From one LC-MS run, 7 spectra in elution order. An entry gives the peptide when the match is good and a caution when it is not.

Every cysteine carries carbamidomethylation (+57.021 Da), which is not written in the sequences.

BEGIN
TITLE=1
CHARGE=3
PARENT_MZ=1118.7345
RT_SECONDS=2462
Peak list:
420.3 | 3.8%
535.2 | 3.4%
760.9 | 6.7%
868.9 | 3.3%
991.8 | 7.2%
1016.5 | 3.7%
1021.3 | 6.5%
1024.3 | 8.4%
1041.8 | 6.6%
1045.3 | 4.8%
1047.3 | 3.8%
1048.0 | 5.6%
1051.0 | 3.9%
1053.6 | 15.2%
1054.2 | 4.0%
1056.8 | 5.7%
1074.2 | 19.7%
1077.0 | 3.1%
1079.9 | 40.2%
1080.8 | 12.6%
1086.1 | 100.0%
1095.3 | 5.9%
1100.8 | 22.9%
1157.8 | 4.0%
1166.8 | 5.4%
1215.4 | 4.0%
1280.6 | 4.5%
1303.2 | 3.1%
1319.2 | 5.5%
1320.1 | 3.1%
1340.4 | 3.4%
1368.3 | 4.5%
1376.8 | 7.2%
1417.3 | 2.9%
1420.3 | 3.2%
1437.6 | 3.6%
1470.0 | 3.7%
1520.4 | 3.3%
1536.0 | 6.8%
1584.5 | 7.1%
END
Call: NAGSSSDGTEDS(+79.97)DFS(+79.97)TDLEHTDSSESDGTSR picked at isotope +1 (35%)
Fragment annotation:
mz,ion
420.3,y4
535.2,y5
1021.3,b11
1024.3,y29-H3PO4+++
1056.8,y29+++
1086.1,precursor-H3PO4+++
1166.8,y20++
1319.2,y24-H3PO4++
1368.3,y24++
1376.8,y25-H3PO4++
1420.3,y26-H3PO4++
1584.5,y29++

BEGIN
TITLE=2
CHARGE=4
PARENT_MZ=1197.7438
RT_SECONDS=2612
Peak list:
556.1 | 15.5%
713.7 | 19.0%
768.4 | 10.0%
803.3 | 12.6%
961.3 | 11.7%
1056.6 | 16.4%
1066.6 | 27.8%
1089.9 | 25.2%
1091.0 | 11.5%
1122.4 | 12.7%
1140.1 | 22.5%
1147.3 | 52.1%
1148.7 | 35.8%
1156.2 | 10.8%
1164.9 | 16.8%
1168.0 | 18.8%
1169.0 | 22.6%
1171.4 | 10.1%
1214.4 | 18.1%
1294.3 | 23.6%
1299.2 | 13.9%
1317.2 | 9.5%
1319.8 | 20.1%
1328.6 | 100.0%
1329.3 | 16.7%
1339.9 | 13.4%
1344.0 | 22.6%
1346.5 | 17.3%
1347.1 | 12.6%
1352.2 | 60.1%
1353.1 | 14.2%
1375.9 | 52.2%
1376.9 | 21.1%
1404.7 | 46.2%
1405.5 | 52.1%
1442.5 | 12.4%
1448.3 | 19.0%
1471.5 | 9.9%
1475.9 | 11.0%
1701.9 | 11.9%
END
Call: not identified

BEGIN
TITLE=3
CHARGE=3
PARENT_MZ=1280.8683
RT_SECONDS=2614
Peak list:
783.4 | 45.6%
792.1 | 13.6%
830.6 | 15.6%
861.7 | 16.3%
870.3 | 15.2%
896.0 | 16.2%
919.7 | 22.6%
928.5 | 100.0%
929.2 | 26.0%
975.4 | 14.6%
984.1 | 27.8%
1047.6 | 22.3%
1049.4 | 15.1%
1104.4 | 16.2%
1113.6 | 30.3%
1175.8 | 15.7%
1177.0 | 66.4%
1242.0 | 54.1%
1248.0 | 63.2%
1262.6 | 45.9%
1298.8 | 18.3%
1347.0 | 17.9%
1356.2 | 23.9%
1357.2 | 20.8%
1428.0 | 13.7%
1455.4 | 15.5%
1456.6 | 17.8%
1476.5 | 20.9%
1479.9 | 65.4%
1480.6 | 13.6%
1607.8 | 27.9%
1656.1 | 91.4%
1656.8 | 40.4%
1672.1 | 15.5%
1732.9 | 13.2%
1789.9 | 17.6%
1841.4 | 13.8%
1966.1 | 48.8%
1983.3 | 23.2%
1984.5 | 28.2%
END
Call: QAISEPDEEQLEDEELQPCQN(+0.98)KT(+79.97)PS(+79.97)PPCPANK picked at isotope +1 (45%) / QAISEPDEEQLEDEELQ(+0.98)PCQNKT(+79.97)PS(+79.97)PPCPANK picked at isotope +1 (15%) / QAISEPDEEQLEDEELQPCQNKT(+79.97)PS(+79.97)PPCPANK picked at isotope +2 (10%) / QAISEPDEEQLEDEELQPCQ(+0.98)NKT(+79.97)PS(+79.97)PPCPANK picked at isotope +1 (10%)
Deamidation and a 13C precursor both add about 1 Da.
Fragment annotation (first sequence):
mz,ion
783.4,y7
870.3,b8
928.5,b16++
1047.6,y9
1049.4,y17++
1104.4,y27+++
1113.6,y18++
1175.8,b20-H2O++
1248.0,precursor-H3PO4+++
1356.2,y11
1456.6,a13
1476.5,y24-H2O++
1479.9,b25-H3PO4++
1607.8,y26++
1656.1,y27++
1789.9,b30++

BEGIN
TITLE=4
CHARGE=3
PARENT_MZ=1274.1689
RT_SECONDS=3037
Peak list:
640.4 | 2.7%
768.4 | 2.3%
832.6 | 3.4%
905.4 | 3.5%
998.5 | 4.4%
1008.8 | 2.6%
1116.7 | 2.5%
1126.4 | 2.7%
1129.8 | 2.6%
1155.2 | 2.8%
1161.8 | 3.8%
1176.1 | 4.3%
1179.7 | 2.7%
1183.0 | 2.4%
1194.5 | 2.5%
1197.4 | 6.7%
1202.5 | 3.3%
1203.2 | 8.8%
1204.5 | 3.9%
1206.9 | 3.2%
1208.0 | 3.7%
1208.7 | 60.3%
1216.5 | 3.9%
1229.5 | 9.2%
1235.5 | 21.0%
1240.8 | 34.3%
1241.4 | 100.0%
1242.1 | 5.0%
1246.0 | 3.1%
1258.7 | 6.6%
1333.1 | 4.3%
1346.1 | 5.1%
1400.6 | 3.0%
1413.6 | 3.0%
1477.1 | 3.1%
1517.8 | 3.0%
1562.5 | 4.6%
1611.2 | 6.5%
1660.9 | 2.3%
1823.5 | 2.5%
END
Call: EDN(+0.98)SEGEEILEEVGGDPEEEDDHHMEFCRVCK (30%) / EDNSEGEEILEEVGGDPEEEDDHHMEFCRVCK picked at isotope +1 (20%)
Deamidation and a 13C precursor both add about 1 Da.
Fragment annotation (first sequence):
mz,ion
998.5,y7
1229.5,b11-NH3

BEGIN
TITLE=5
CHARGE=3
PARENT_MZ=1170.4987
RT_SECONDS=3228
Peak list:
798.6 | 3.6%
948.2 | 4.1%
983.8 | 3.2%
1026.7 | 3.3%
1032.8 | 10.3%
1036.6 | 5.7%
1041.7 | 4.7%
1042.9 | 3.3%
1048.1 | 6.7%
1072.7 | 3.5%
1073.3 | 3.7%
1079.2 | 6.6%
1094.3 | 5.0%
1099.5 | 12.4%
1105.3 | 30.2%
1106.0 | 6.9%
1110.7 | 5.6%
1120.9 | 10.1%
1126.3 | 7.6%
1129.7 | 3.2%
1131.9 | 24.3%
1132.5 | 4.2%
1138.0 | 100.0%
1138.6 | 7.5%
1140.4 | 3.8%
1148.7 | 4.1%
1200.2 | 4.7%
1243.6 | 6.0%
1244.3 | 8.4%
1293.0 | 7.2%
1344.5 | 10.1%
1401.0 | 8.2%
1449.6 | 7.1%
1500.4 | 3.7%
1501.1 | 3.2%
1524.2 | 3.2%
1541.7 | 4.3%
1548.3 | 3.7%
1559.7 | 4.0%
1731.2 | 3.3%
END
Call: no peptide assigned

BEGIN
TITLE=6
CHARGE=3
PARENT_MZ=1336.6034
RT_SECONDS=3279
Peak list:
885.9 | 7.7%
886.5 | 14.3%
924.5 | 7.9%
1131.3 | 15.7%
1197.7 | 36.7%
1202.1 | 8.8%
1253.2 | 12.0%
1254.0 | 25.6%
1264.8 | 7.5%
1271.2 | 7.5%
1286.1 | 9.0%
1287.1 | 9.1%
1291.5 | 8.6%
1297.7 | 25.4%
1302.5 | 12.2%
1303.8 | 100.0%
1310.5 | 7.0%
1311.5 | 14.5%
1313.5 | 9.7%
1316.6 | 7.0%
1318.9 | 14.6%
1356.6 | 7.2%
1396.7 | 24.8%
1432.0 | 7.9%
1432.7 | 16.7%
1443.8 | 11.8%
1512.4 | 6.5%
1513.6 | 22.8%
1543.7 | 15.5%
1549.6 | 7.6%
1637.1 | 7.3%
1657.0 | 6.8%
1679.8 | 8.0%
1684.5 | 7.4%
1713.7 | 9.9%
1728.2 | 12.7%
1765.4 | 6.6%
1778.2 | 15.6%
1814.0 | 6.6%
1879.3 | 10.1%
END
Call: TIS(+79.97)AQDTLAYATALLNEKEQSGSSNGSESSPANENGER picked at isotope +1 (60%) / T(+79.97)ISAQDTLAYATALLNEKEQSGSSNGSESSPANENGER picked at isotope +1 (20%) / TISAQDT(+79.97)LAYATALLNEKEQSGSSNGSESSPANENGER picked at isotope +1 (5%)
Localization is not certain.
Fragment annotation (first sequence):
mz,ion
886.5,y8
1197.7,y23++
1254.0,y24++
1303.8,precursor-H3PO4+++
1310.5,y25++
1396.7,y27++
1432.0,y28++
1512.4,b30-H3PO4++
1513.6,y29++
1549.6,y30++
1713.7,y33++
1778.2,y34++

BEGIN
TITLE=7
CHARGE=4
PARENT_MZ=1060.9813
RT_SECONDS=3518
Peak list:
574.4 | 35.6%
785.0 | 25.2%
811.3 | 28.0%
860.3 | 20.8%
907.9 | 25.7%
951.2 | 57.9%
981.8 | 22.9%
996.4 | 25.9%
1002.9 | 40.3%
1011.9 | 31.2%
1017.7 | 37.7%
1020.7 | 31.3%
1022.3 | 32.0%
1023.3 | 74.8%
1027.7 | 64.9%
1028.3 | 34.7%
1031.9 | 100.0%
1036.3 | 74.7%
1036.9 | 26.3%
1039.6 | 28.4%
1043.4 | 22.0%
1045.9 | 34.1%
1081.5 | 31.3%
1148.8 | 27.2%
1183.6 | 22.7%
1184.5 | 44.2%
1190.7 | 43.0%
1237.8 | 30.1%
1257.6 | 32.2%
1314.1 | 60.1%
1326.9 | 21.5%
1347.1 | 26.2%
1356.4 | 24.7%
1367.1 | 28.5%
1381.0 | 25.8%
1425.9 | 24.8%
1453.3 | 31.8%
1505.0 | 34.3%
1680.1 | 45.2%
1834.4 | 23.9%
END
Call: no peptide assigned

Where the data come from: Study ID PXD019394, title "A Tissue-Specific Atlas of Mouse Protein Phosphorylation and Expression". organism=Mus musculus. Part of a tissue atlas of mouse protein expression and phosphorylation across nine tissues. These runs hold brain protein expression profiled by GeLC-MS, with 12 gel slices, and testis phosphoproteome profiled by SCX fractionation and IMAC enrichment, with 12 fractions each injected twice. Tissue protein extracts separated by SDS-PAGE (65 µg), gel slices digested in-gel with trypsin; phosphopeptides enriched by SCX fractionation and IMAC; LC-MS/MS on LTQ-Velos-Orbitrap. Recorded for this sample: run type: fraction series; material: testis; extract: phosphopeptides, SCX-IMAC enrichment; fraction: 5. Digestion of the proteins employed trypsin. Fragmented using CID. Fragment masses are of low resolution, good to about 0.5 m/z.